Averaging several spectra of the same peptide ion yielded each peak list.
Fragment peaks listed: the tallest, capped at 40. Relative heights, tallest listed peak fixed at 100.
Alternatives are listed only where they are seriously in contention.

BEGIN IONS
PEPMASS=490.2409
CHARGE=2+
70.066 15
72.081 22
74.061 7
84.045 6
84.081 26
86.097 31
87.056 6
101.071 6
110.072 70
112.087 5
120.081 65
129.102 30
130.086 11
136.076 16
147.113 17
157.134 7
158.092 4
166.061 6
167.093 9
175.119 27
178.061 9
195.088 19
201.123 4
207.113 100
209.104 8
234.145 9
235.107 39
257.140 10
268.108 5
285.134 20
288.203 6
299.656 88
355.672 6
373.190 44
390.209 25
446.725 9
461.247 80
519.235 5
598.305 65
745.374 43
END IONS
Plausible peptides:
1. SFFHASQR (99%)
Formula: C44H62N14O12
Calculated monoisotopic mass: 978.4672 Da
Share of listed intensity explained: 73%
Bond coverage: 6 of 7
Organism: Escherichia coli
Fragment matches:
84.045,Imm-Q-NH3
101.071,Imm-Q
110.072,Imm-H
112.087,Imm-R-NH3
120.081,Imm-F
158.092,y1-NH3
175.119,y1
207.113,a2
209.104,int(HA)
235.107,b2
257.140,int(FH-CO)
285.134,int(FH)
299.656,y5++
373.190,y6++
390.209,y3
446.725,y7++
461.247,y4
519.235,b4
598.305,y5
745.374,y6

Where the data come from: Organism of origin: Escherichia coli. These are HCD spectra.